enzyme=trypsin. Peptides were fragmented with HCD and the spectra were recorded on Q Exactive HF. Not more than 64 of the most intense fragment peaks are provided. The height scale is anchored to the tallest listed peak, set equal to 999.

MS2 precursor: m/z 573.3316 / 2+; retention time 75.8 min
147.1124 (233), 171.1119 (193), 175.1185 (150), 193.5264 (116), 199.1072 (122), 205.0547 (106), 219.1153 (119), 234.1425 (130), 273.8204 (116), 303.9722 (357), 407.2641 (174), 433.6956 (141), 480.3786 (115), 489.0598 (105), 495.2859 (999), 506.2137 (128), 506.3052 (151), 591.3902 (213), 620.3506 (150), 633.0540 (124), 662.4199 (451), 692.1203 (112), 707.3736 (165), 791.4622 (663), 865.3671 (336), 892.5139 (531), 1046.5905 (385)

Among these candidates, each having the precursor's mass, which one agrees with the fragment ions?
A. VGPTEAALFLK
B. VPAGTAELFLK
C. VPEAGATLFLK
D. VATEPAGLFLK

A: VGPTEAALFLK. Matched b and y ion counts: 8 for A, 3 for B, 3 for C and 4 for D.

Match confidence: confident
Fragment matches: y9++ = 495.2859 | y7 = 791.4622 | y8 = 892.5139 | y6 = 662.4199 | y10 = 1046.5905 | y1 = 147.1124 | y5 = 591.3902 | int. PT-CO = 171.1119 | y3 = 407.2641 | int. PT = 199.1072